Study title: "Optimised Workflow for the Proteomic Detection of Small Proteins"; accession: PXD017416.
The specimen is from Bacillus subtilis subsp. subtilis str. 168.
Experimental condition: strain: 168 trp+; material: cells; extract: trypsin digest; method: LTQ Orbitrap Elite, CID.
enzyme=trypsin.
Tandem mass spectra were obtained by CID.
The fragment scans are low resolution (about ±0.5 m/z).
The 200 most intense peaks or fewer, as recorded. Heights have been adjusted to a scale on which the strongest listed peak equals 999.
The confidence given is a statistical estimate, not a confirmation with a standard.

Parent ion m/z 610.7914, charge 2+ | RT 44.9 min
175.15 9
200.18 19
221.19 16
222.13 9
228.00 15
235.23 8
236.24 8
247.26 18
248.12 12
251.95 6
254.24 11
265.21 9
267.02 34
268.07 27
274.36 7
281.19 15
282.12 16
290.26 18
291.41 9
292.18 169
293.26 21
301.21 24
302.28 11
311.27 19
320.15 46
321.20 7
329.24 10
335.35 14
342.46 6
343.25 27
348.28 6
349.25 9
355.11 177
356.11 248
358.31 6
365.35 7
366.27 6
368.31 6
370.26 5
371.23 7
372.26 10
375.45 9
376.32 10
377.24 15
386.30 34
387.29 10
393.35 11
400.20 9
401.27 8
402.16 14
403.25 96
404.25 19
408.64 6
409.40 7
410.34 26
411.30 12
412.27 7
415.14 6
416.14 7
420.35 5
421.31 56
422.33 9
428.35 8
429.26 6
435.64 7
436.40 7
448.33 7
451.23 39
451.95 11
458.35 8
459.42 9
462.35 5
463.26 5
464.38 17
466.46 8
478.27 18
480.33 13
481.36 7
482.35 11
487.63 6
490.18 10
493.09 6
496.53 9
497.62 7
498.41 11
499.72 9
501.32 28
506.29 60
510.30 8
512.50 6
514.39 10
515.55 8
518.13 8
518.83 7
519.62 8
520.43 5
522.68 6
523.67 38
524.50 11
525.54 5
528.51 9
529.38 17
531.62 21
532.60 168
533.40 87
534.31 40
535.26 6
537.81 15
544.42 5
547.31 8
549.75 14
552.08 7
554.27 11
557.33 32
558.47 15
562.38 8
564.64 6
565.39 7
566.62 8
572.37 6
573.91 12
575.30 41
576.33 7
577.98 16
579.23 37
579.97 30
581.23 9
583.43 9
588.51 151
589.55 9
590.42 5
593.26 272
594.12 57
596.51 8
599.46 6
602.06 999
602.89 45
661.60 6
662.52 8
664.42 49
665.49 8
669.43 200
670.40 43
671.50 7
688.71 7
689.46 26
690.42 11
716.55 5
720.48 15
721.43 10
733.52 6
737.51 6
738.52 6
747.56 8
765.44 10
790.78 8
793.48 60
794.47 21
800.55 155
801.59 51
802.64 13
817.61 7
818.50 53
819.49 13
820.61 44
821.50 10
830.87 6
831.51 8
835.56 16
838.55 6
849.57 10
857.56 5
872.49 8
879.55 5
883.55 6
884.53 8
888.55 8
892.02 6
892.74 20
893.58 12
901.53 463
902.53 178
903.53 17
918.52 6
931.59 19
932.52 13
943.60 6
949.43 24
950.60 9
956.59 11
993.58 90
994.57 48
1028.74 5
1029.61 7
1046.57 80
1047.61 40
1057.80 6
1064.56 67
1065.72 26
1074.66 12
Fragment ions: 602.06 [p-H2O^2] | 901.53 [y7] | 669.43 [y5] | 902.53 [y7 isotope] | 292.18 [a2] | 800.55 [y6] | 403.25 [b3-H2O or y3] | 1064.56 [y8] | 421.31 [b3] | 818.50 [b6] | 801.59 [y6 isotope] | 320.15 [b2] | 670.40 [y5 isotope] | 386.30 [y3-NH3] | 1065.72 [y8 isotope] | 689.46 [b5] | 819.49 [b6 isotope] | 690.42 [b5 isotope] | 387.29 [y3-NH3 isotope] | 422.33 [b3 isotope]
Matches:
1. (cam)-VYTMHEIDR (80%)